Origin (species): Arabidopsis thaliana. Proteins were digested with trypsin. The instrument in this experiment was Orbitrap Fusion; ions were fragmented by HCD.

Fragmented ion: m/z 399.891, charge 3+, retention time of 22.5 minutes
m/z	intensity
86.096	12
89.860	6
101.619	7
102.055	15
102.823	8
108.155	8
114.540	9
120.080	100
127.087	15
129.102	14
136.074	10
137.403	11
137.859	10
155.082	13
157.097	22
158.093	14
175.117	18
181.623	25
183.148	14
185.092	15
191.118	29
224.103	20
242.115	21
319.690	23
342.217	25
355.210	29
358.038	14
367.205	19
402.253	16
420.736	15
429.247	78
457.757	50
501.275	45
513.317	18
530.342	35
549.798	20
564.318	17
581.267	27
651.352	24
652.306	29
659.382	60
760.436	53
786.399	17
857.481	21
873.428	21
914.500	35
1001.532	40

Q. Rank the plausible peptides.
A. VPSGPTENLRK (high)

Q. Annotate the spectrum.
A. 530.34 is y4; 659.38 is y5; 760.44 is y6; 857.48 is y7; 429.25 is y7++; 914.50 is y8; 457.76 is y8++; 1001.53 is y9; 501.28 is y9++; 549.80 is y10++; 129.10 is y1-H2O; 513.32 is y4-NH3; 420.74 is y7-NH3++; 127.09 is GP-CO internal; 155.08 is GP internal; 157.10 is PS-CO internal; 185.09 is PS internal; 224.10 is PSG-H2O internal; 242.12 is PSG internal; 86.10 is imm(L/I); 102.06 is imm(E)

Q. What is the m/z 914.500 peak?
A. The m/z 914.500 peak is y8, meaning the last 8 residues (GPTENLRK), charge 1+.

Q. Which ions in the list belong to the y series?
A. y4, y5, y6, y7, y8, y9 and y10.

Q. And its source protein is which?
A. Auxilin-related protein 2 (At4g12770, Q0WQ57), residues 708 to 718; the same sequence is also encoded elsewhere (other genes: 3).

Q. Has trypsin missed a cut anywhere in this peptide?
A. Uncut after R10; total 1.